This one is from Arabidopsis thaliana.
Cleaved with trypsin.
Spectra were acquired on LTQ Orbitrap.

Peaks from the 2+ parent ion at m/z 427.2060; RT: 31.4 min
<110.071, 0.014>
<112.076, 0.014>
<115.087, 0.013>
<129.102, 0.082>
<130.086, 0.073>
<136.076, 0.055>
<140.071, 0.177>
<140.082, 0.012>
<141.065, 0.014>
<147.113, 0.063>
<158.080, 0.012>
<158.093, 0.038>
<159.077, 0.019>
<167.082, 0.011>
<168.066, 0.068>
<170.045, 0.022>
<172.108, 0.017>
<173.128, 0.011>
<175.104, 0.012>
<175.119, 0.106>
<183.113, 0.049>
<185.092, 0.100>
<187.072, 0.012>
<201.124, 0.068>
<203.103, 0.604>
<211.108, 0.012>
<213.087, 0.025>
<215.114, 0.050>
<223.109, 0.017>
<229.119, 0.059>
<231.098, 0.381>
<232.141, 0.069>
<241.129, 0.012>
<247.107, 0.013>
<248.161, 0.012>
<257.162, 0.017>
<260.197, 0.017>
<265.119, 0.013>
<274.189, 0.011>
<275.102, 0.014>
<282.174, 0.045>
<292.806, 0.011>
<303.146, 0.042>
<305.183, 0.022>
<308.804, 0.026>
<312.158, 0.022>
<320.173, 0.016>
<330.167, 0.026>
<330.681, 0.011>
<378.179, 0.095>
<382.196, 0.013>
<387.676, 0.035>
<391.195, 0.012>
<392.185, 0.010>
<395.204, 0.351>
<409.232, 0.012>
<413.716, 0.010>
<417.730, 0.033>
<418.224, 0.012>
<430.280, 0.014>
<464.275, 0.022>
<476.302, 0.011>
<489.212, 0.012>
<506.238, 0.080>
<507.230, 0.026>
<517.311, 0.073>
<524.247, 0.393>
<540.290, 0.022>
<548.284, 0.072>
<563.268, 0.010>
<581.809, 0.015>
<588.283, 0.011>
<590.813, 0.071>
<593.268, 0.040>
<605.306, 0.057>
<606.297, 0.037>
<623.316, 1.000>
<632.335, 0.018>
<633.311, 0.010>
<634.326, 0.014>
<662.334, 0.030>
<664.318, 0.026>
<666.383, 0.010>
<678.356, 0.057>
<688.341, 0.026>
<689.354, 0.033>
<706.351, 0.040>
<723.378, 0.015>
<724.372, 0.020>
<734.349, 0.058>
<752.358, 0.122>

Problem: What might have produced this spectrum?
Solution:
#1 TEVEYGR (99%)

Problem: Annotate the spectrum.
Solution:
y5+ 623.32
a2+ 203.10
y4+ 524.25
b2+ 231.10
y3+ 395.20
y6+ 752.36
y1+ 175.12
y3-NH3+ 378.18
y4-H2O+ 506.24
y2+ 232.14
internal EV-CO 201.12
internal EV 229.12
y6-H2O+ 734.35
y5-H2O+ 605.31
immonium Y 136.08
y2-NH3+ 215.11
y1-NH3+ 158.09
b3+ 330.17
b2-H2O+ 213.09
y5++ 312.16
internal EV-H2O 211.11
internal VEY 392.19

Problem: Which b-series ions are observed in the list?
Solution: b2 and b3.

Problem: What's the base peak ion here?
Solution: For m/z 623.316, the assignment is y5+: the last 5 residues (VEYGR), charge 1+.